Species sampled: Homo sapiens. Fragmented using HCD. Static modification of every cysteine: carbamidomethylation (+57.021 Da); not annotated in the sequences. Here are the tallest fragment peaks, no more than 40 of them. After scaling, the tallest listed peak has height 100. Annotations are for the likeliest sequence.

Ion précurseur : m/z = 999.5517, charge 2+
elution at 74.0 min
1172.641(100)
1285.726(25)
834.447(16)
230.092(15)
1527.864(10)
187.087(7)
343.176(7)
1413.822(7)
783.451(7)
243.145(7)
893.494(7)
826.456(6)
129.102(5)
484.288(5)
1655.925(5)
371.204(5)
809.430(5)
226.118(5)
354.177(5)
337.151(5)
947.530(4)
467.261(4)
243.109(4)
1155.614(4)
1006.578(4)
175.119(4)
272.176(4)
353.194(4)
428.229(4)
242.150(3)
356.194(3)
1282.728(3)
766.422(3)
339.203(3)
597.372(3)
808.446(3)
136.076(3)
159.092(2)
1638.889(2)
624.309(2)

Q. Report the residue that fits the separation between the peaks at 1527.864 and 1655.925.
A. Observed 128.061, residue mass 128.059, matched to glutamine (Q).

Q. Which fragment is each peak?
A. 175.119: y1 +R, 624.309: y5, 834.447: y7 +PI, 947.530: y8 +L, 1172.641: y10 +PQ, 1285.726: y11 +L, 1413.822: y12 +K, 1527.864: y13 +N, 1655.925: y14 +Q, 230.092: b1 +(+43.01)-W, 343.176: b2 +I, 826.456: b6, 1155.614: y10-NH3, 1638.889: y14-NH3, 808.446: b6-H2O, 809.430: b6-NH3, 226.118: int PQ, 242.150: int IQ, 243.109: int QN, 243.145: int NK, 339.203: int LPQ, 356.194: int IQN, 371.204: int QNK, 484.288: int IQNK, 159.092: Imm-W

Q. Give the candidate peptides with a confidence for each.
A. (+43.01)-WIQNKLPQLPITNFSR (confidence 99%)

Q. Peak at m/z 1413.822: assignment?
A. What appears at m/z 1413.822 is y12, namely the last 12 residues (KLPQLPITNFSR), charge 1+.